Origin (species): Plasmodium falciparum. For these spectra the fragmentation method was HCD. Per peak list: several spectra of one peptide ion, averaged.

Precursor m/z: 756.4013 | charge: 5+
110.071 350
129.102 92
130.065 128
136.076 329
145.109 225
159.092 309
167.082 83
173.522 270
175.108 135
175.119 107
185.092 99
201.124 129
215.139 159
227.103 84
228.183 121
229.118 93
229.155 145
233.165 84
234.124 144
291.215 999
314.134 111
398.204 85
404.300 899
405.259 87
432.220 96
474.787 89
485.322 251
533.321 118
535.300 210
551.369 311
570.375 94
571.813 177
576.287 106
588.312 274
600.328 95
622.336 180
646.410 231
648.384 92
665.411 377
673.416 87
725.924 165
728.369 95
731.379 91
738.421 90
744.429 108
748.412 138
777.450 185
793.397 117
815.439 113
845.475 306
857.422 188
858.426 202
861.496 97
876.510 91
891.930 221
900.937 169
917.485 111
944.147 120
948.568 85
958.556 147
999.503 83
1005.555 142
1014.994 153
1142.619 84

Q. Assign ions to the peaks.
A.
ion	m/z
y1 +K[iTRAQ4plex]	291.22
y2 +L	404.30
y3 +F	551.37
y4 +N	665.41
y7 +PSV	948.57
y7²⁺	474.79
b2 +[iTRAQ4plex]-LF	405.26
b3 +Q	533.32
b4 +L	646.41
b5 +M	777.45
b6 +V	876.51
b7 +E	1005.56
b8 +H	1142.62
b8²⁺	571.81
b9²⁺ +T	622.34
b11²⁺ +PD	728.37
b13²⁺ +EE	857.42
b14²⁺ +S	900.94
b16²⁺ +ID	1014.99
b21³⁺	944.15
y4-NH3	648.38
b14-H2O²⁺	891.93
internal PS-H2O	167.08
internal PS	185.09
internal SI	201.12
internal EP	227.10
internal VE	229.12
internal TPD	314.13
internal PSVN	398.20
internal WTK[iTRAQ4plex]I	673.42
immonium H	110.07
immonium W	159.09
intact tag	145.11

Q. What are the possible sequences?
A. [iTRAQ4plex]-LFQLMVEHTPDEESIDWTK[iTRAQ4plex]IEPSVNFLK[iTRAQ4plex] [0.99]

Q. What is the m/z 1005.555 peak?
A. At m/z 1005.555 the ion is b7, which denotes the first 7 residues (LFQLMVE), charge 1+.